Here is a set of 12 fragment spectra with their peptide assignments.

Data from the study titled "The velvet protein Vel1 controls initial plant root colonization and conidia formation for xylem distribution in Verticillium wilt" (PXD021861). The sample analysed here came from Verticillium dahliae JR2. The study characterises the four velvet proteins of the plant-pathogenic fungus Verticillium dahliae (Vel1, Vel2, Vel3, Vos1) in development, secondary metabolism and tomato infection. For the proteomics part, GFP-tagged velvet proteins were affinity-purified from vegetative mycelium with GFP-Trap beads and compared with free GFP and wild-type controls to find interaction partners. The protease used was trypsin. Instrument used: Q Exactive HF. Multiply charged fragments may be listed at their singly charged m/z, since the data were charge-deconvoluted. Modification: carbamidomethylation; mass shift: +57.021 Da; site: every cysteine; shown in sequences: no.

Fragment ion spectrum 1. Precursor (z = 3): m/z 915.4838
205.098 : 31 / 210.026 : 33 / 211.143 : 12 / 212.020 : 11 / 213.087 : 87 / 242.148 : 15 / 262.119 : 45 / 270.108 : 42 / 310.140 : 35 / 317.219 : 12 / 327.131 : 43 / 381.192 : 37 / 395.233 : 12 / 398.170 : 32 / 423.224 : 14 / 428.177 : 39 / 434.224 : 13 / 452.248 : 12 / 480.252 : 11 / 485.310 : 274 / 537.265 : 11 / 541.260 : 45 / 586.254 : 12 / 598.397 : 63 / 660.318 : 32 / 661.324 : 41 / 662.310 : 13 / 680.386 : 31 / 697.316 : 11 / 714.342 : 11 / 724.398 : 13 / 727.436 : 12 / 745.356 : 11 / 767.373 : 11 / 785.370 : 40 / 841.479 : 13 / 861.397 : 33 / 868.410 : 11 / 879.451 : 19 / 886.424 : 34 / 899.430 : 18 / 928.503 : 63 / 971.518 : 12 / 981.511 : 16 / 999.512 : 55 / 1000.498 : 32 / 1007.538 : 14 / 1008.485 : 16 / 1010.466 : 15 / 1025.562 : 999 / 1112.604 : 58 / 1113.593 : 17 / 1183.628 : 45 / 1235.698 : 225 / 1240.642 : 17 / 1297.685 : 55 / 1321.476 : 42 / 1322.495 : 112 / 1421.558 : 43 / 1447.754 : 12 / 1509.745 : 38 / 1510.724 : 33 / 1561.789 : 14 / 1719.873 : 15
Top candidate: AGINDDKATLLAGGPDPIPSNELPAGLK
Assignment confidence: 99%
Modifications: none
Chemical formula: C120H198N32O41
Theoretical neutral mass: 2743.4392 Da
Precursor mass error: -3.5 ppm
Cleavages seen: 18 of 27
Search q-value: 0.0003
Organism: Verticillium dahliae
Stretches of unproven order: A1-I3, N4-D6, P15-D16, P17-I18, P24-A25, G26-K28
Assignments:
211.143 → int PI
213.087 → int PD
242.148 → b3
270.108 → int GPD
310.140 → int PDP
317.219 → y3
327.131 → int GGPD
423.224 → int PDPI
428.177 → int PSNE
485.310 → y5
541.260 → int PSNEL
586.254 → b6
598.397 → y6
697.316 → b7-NH3
714.342 → b7
724.398 → y14^2
727.436 → y7
767.373 → b8-H2O
785.370 → b8
841.479 → y8
868.410 → b9-H2O
886.424 → b9
928.503 → y9
971.518 → y20-H2O^2
981.511 → b10-H2O
999.512 → b10
1000.498 → b21-H2O^2
1007.538 → y10-H2O
1025.562 → y10
1112.604 → b11
1183.628 → b12
1235.698 → y12
1240.642 → b13
1297.685 → b14
1447.754 → y14
1509.745 → b16
1719.873 → b18

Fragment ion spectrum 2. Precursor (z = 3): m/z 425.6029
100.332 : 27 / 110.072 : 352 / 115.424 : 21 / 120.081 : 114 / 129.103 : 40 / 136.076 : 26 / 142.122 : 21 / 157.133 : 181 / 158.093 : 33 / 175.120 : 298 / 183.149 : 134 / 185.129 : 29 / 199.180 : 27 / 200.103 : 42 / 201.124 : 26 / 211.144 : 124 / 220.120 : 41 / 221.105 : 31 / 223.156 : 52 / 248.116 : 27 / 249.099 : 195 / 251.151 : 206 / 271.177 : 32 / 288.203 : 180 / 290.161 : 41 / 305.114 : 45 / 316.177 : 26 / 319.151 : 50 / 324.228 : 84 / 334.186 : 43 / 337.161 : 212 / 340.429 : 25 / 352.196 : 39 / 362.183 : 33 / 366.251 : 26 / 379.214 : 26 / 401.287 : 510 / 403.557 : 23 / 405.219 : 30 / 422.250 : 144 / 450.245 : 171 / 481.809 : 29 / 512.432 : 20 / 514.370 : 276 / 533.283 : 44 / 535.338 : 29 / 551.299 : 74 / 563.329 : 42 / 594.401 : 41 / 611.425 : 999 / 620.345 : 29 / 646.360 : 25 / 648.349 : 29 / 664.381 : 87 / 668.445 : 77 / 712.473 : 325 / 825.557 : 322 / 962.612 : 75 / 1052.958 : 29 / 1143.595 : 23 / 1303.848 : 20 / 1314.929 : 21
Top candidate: IAQHLTPLLLR
Assignment confidence: 99%
Modifications: none
Chemical formula: C59H103N17O14
Theoretical neutral mass: 1273.7870 Da
Precursor mass error: -0.1 ppm
Cleavages seen: 9 of 10
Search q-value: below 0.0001
Stretches of unproven order: I1-A2
Assignments:
110.072 → immonium H
157.133 → a2
158.093 → y1-NH3
175.120 → y1
183.149 → int PL-CO
185.129 → b2
200.103 → int AQ
211.144 → int PL
223.156 → int HL-CO
251.151 → int HL
271.177 → y2-NH3
288.203 → y2
324.228 → int PLL
334.186 → int HLT-H2O
337.161 → int AQH
352.196 → int HLT
401.287 → y3
422.250 → a4
450.245 → b4
481.809 → y8^2
514.370 → y4
535.338 → a5
563.329 → b5
594.401 → y5-NH3
611.425 → y5
646.360 → b6-H2O
664.381 → b6
712.473 → y6
825.557 → y7
962.612 → y8

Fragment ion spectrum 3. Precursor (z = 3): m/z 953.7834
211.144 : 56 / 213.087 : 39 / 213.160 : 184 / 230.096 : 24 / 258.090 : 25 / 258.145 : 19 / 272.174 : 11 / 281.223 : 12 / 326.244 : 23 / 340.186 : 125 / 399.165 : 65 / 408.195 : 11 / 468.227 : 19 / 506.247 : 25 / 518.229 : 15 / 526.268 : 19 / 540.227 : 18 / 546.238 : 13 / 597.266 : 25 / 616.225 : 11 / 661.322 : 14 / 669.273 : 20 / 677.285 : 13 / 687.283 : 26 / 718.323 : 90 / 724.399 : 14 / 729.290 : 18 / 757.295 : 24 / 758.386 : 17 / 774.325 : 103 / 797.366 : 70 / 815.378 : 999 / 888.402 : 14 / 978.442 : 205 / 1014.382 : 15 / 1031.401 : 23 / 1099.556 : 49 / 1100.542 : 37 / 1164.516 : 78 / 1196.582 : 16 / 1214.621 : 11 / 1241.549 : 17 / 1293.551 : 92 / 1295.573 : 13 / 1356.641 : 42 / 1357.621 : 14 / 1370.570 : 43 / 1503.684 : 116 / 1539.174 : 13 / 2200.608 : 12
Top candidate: VLIPDWFGGNPCPIEWYPPDTEEK
Assignment confidence: 90%
Modifications: only the fixed ones
Chemical formula: C134H187N29O39S
Theoretical neutral mass: 2858.3262 Da
Precursor mass error: +0.8 ppm
Cleavages seen: 11 of 23
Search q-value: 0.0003
Stretches of unproven order: V1-L2, P4-W6, F7-N10, P11-C12, P13-I14, P19-D20, T21-K24
Assignments:
211.144 → int IP
213.087 → int PD
213.160 → b2
230.096 → int PC-CO
258.090 → int PC
258.145 → y2-H2O
326.244 → b3
340.186 → int PIE
399.165 → int PDW
408.195 → y7^2
468.227 → int PCPI
506.247 → y4
526.268 → int PIEW
540.227 → int PPDTE
546.238 → int PDWF
597.266 → int PCPIE
669.273 → int PPDTEE
718.323 → y6
724.399 → b6
797.366 → y7-H2O
815.378 → y7
978.442 → y8
1099.556 → b10
1164.516 → y9
1293.551 → y10
1356.641 → b12
1503.684 → y12

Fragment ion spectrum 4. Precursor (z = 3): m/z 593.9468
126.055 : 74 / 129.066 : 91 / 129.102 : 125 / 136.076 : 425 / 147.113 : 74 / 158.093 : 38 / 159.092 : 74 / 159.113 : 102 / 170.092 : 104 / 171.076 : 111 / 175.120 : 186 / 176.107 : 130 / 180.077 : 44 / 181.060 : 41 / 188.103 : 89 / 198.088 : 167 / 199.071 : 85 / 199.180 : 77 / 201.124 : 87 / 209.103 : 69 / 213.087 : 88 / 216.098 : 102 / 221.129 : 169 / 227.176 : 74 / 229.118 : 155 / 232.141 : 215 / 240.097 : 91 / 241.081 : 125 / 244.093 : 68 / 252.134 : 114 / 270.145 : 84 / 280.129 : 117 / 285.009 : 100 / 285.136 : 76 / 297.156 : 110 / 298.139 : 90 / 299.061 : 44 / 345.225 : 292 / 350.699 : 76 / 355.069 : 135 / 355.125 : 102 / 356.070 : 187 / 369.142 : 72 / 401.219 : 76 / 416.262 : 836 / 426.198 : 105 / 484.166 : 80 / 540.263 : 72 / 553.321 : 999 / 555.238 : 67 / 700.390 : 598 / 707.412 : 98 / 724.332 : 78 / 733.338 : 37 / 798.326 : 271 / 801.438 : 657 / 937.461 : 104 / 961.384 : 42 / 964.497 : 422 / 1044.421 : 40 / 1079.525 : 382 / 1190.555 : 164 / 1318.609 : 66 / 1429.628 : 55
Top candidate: QSVEEQDYTFHALGR
Assignment confidence: 99%
Modifications: none
Chemical formula: C77H114N22O27
Theoretical neutral mass: 1778.8224 Da
Precursor mass error: -2.1 ppm
Cleavages seen: 11 of 14
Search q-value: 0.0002
Stretches of unproven order: Q1-S2, E4-Q6
Assignments:
136.076 → immonium Y
158.093 → y1-NH3
175.120 → y1
188.103 → a2
198.088 → b2-H2O
199.071 → b2-NH3
201.124 → int VE-CO
209.103 → int HA
216.098 → b2
229.118 → int VE
232.141 → y2
244.093 → int QD
285.136 → int FH
297.156 → b3-H2O
298.139 → b3-NH3
345.225 → y3
350.699 → y6^2
401.219 → y7^2
416.262 → y4
426.198 → b4-H2O
540.263 → y9^2
553.321 → y5
555.238 → b5-H2O
700.390 → y6
724.332 → y12-H2O^2
733.338 → y12^2
798.326 → b7-H2O
801.438 → y7
961.384 → b8-H2O
964.497 → y8
1079.525 → y9
1190.555 → y10-NH3
1318.609 → y11-H2O

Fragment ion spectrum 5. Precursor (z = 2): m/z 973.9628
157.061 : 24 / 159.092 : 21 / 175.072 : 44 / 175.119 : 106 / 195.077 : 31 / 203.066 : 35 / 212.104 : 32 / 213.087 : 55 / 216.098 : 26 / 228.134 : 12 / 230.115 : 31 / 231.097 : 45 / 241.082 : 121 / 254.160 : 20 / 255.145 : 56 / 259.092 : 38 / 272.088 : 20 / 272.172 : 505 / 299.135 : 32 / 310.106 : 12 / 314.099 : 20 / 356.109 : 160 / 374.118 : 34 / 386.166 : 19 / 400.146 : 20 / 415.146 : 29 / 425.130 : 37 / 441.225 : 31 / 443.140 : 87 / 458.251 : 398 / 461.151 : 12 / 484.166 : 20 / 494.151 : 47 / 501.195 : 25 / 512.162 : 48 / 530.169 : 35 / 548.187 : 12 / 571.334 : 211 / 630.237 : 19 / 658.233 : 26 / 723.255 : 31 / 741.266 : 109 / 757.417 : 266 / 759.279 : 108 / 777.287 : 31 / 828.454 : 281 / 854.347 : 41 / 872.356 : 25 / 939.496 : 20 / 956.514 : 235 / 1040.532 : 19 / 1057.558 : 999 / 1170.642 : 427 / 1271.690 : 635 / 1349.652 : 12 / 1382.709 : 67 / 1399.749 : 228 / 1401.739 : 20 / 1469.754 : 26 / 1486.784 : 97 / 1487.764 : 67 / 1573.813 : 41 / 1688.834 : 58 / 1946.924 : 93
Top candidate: EEDSSQTITQAWLWPR
Assignment confidence: 99%
Modifications: none
Chemical formula: C86H127N23O29
Theoretical neutral mass: 1945.9170 Da
Precursor mass error: -3.1 ppm
Cleavages seen: 14 of 15
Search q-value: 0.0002
Organism: Verticillium dahliae
Stretches of unproven order: none
Assignments:
157.061 → int SS-H2O
159.092 → immonium W
175.072 → int SS
175.119 → y1
203.066 → int DS
212.104 → int QT-H2O
216.098 → int SQ
230.115 → int QT
231.097 → a2
241.082 → b2-H2O
254.160 → y2-H2O
255.145 → y2-NH3
259.092 → b2
272.172 → y2
356.109 → b3-H2O
374.118 → b3
441.225 → y3-NH3
443.140 → b4-H2O
458.251 → y3
461.151 → b4
530.169 → b5-H2O
548.187 → b5
571.334 → y4
658.233 → b6-H2O
757.417 → y5
759.279 → b7-H2O
777.287 → b7
828.454 → y6
872.356 → b8-H2O
956.514 → y7
1040.532 → y8-NH3
1057.558 → y8
1170.642 → y9
1271.690 → y10
1382.709 → y11-NH3
1399.749 → y11
1469.754 → y12-NH3
1486.784 → y12
1573.813 → y13
1688.834 → y14
1946.924 → precursor

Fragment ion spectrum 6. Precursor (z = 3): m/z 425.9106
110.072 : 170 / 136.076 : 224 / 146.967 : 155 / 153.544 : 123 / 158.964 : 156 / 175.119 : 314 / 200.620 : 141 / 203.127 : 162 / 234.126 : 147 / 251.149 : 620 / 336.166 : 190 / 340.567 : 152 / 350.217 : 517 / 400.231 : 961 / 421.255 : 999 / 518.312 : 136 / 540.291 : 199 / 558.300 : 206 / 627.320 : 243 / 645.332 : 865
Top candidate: LHVAPISGTPQR
Assignment confidence: 99%
Modifications: none
Chemical formula: C56H94N18O16
Theoretical neutral mass: 1274.7095 Da
Precursor mass error: +0.4 ppm
Cleavages seen: 8 of 11
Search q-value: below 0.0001
Stretches of unproven order: L1-H2, G8-T9, P10-Q11
Assignments:
110.072 → immonium H
175.119 → y1
200.620 → y3^2
251.149 → b2
350.217 → b3
400.231 → y3
421.255 → b4
518.312 → b5
540.291 → y5-H2O
558.300 → y5
627.320 → y6-H2O
645.332 → y6

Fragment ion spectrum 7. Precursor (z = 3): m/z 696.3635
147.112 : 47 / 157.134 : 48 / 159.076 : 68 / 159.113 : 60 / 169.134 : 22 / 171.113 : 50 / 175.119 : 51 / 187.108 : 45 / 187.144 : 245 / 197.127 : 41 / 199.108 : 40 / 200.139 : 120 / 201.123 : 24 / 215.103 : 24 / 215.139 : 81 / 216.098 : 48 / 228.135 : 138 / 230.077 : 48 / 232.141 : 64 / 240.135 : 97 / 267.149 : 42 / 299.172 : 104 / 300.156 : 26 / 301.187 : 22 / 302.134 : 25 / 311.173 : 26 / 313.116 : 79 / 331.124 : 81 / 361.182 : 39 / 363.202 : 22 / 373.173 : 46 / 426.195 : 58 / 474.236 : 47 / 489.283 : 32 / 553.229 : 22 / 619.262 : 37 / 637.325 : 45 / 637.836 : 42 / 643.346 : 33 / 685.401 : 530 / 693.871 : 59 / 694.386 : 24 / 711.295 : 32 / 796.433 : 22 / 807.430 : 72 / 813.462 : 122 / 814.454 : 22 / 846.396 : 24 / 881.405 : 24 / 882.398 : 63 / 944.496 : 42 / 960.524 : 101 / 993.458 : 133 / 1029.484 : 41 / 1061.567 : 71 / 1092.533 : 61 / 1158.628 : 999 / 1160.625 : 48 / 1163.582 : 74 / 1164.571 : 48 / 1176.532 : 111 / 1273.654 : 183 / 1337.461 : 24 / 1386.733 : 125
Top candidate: ASVDNTILDPTFQPVKEGR
Assignment confidence: 99%
Modifications: none
Chemical formula: C91H147N25O31
Theoretical neutral mass: 2086.0695 Da
Precursor mass error: -0.4 ppm
Cleavages seen: 13 of 18
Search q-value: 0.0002
Organism: Verticillium dahliae
Stretches of unproven order: A1-S2, V3-D4, N5-I7, P14-V15
Assignments:
159.076 → b2
159.113 → int SV-CO
169.134 → int PV-CO
171.113 → int PT-CO
175.119 → y1
187.108 → int SV
187.144 → int TI-CO
197.127 → int PV
199.108 → int PT
215.103 → int VD
215.139 → int TI
216.098 → int NT
230.077 → int DN
232.141 → y2
240.135 → b3-H2O
302.134 → int SVD
313.116 → int DNT-H2O
331.124 → int DNT
361.182 → y3
373.173 → b4
474.236 → int PTFQ
489.283 → y4
637.325 → y11^2
685.401 → y6
693.871 → y12^2
796.433 → b8-H2O
813.462 → y7
960.524 → y8
1061.567 → y9
1158.628 → y10
1273.654 → y11
1386.733 → y12

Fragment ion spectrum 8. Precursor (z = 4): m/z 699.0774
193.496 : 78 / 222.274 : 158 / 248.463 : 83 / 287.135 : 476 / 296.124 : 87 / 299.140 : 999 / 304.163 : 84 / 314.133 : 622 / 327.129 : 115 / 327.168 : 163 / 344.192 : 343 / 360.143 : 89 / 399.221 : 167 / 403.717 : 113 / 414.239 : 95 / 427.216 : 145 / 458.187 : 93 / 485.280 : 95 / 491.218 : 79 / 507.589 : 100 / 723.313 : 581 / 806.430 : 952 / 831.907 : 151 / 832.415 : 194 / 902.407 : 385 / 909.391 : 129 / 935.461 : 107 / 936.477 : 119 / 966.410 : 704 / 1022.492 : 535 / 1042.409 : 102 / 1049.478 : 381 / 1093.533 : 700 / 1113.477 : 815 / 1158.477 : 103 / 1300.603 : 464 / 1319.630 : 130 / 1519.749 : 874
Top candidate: GSETTQSNPDGTVPTDIASEPSHAAAPR
Assignment confidence: 90%
Modifications: none
Chemical formula: C114H181N35O47
Theoretical neutral mass: 2792.2849 Da
Precursor mass error: -1.6 ppm
Cleavages seen: 7 of 27
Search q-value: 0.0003
Organism: Verticillium dahliae
Stretches of unproven order: G1-V13, P14-I17, P21-H23, A25-R28
Assignments:
296.124 → int PTD-H2O
314.133 → int PTD
327.129 → int NPD
399.221 → int TVPT
403.717 → y8^2
414.239 → y4
427.216 → int PTDI
458.187 → b5-H2O
485.280 → y5
806.430 → y8
935.461 → y9
1022.492 → y10
1093.533 → y11
1158.477 → b12-NH3
1519.749 → y15

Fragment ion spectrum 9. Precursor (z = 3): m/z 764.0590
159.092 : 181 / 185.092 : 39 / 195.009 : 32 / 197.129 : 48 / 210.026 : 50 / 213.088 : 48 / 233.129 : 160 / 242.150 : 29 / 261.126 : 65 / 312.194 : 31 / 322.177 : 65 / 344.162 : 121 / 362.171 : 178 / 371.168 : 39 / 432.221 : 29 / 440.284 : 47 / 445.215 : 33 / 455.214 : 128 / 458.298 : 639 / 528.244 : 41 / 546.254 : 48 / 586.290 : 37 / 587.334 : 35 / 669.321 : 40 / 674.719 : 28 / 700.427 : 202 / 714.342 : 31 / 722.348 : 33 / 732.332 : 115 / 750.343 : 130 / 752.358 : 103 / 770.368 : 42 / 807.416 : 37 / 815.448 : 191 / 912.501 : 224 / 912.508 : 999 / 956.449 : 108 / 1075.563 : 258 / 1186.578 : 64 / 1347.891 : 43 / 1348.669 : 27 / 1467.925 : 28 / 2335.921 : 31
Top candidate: [-17.0265]-QIPYTTTWIQYPDIEPTLK
Assignment confidence: 90%
Modifications: cyclisation to pyroglutamate on the N-terminus
Chemical formula: C109H160N22O32
Theoretical neutral mass: 2289.1569 Da
Precursor mass error: -0.8 ppm
Cleavages seen: 8 of 18
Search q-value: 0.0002
Organism: Verticillium dahliae
Stretches of unproven order: Q1-P3, Y4-T5, T6-Q10, P16-K19
Assignments:
159.092 → immonium W
185.092 → int PD-CO
197.129 → a2
213.088 → int PD
242.150 → int IQ
312.194 → int PTL
322.177 → b3
344.162 → int PYT-H2O
362.171 → int PYT
440.284 → y4-H2O
455.214 → int PDIE
458.298 → y4
586.290 → b5
587.334 → y5
669.321 → b6-H2O
700.427 → y6
750.343 → int PYTTTW
770.368 → b7-H2O
815.448 → y7
912.501 → y8
956.449 → b8-H2O
1075.563 → y9
1186.578 → y10-NH3

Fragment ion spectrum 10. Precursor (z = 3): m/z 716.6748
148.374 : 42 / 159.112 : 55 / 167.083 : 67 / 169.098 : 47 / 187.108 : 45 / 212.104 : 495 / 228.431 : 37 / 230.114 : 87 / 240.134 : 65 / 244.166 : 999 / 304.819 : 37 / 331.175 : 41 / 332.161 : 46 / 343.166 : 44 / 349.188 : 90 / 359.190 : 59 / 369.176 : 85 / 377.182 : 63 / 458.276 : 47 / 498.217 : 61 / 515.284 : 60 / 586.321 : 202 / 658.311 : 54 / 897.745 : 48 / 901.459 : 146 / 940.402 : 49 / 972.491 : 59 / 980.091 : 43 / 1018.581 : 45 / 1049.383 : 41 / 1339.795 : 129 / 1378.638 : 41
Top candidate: GTAFPAAEETGGSASVEAGVDPK
Assignment confidence: 90%
Modifications: none
Chemical formula: C91H142N24O36
Theoretical neutral mass: 2147.0019 Da
Precursor mass error: +0.3 ppm
Cleavages seen: 8 of 22
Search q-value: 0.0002
Organism: Verticillium dahliae
Stretches of unproven order: G1-A3, P5-S13, S15-E17, G19-V20, P22-K23
Assignments:
159.112 → int SV-CO
169.098 → int PA
187.108 → int SV
212.104 → b3-H2O
230.114 → b3
240.134 → int PAA
244.166 → y2
349.188 → a4
359.190 → y3
369.176 → int PAAE
377.182 → b4
498.217 → int PAAEE
515.284 → y5
586.321 → y6
901.459 → y9
972.491 → y10

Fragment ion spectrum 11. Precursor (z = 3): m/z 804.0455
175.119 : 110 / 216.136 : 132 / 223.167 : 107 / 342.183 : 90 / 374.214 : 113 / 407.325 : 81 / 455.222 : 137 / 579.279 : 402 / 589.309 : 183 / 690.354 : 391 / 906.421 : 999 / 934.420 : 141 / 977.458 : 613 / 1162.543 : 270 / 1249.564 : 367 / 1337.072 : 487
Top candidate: SKFTDPGSNVQSGQATDTSQGAAR
Assignment confidence: 90%
Modifications: none
Chemical formula: C97H156N32O40
Theoretical neutral mass: 2409.1157 Da
Precursor mass error: -0.4 ppm
Cleavages seen: 11 of 23
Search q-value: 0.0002
Stretches of unproven order: S1-K2, F3-D5, P6-N9, V10-Q11, G13-Q14, T16-D17, S19-Q20, G21-A23
Assignments:
175.119 → y1
216.136 → b2
374.214 → y4
455.222 → int PGSNV
579.279 → b5
589.309 → y6
690.354 → y7
906.421 → y9
934.420 → b9
977.458 → y10
1162.543 → y12
1249.564 → y13

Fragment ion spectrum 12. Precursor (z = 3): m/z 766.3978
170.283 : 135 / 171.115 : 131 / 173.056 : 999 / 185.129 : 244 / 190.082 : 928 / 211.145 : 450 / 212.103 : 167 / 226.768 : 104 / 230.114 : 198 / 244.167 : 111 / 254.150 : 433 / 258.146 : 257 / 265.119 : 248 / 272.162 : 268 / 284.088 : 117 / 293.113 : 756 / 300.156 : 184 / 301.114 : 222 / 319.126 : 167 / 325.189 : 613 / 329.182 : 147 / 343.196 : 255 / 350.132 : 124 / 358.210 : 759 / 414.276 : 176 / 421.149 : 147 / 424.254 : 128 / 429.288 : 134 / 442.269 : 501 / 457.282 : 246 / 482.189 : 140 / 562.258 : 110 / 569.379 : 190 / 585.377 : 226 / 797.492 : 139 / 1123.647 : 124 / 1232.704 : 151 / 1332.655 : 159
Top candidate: LASAVVEATQNFKPLFVYEGN
Assignment confidence: 90%
Modifications: none
Chemical formula: C106H161N25O32
Theoretical neutral mass: 2296.1739 Da
Precursor mass error: -1.0 ppm
Cleavages seen: 7 of 20
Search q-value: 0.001
Organism: Verticillium dahliae
Stretches of unproven order: L1-A2, V6-V17, G20-N21
Assignments:
173.056 → y2-NH3
185.129 → b2
190.082 → y2
211.145 → int PL
212.103 → int TQ-H2O
230.114 → int TQ
244.167 → a3
254.150 → b3-H2O
258.146 → int SAV
265.119 → int YE-CO
272.162 → b3
293.113 → int YE
300.156 → int VEA
301.114 → y3-H2O
319.126 → y3
325.189 → b4-H2O
329.182 → int ASAV
343.196 → b4
424.254 → b5-H2O
442.269 → b5
457.282 → int PLFV
482.189 → y4